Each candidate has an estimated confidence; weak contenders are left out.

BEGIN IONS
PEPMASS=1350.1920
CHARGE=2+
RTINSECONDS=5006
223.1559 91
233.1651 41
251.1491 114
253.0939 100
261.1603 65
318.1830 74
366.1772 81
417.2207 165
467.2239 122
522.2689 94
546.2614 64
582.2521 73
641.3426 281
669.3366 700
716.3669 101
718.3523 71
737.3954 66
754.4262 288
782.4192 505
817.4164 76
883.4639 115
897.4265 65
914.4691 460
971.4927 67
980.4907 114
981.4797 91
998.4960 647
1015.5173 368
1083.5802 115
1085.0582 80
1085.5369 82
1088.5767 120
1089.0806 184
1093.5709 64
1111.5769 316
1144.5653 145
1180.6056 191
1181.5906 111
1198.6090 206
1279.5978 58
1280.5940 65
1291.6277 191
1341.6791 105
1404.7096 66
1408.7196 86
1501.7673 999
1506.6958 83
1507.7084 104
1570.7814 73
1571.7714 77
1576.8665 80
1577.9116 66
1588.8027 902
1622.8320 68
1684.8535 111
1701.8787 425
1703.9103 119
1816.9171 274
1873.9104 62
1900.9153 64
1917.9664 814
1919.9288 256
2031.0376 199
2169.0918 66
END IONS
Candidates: none found
Observed mass: 2698.369 Da

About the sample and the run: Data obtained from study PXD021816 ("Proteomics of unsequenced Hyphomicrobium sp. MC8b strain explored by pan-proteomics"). Material from Hyphomicrobium sp. MC8b was analysed. The sample: strain: MC8b; material: cells; medium: mineral minimal medium; time: exponential phase; genome: PRJEB40967. Digest: trypsin. Spectra from Q Exactive HF.